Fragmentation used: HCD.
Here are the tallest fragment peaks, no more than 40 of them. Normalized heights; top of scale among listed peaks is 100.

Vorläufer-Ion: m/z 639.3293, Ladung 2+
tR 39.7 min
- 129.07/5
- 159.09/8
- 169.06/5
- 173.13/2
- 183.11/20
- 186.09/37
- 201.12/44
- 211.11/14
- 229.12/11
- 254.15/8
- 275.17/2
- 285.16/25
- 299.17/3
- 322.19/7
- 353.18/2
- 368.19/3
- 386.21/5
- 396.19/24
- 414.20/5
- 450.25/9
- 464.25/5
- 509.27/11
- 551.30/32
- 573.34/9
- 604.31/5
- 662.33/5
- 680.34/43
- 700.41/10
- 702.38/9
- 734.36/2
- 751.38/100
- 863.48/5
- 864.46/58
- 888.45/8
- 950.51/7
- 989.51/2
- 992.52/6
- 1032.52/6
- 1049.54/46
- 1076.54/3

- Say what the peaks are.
  322.19 → y2 +RF
450.25 → y3 +Q
551.30 → y4 +T
680.34 → y5 +E
751.38 → y6 +A
864.46 → y7 +L
992.52 → y8 +Q
1049.54 → y9 +G
229.12 → b2 +EV
414.20 → b4 +GQ
662.33 → y5-H2O
1032.52 → y9-NH3
211.11 → b2-H2O
396.19 → b4-H2O
509.27 → b5-H2O
201.12 → a2
186.09 → int(GQ)
285.16 → int(VGQ)
299.17 → int(GQL)

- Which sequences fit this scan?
  EVGQLAETQRF
Match confidence: 99%

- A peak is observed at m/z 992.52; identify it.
  The annotation at m/z 992.52 is y8, which stands for the last 8 residues (QLAETQRF), charge 1+.

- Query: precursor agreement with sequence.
  Error +2.3 ppm vs. calculated m/z 639.3279.

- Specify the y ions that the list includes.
  y2, y3, y4, y5, y6, y7, y8 and y9.

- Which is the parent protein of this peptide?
  Progonadoliberin-1 (GNRH1, P01148), residues 51 to 61.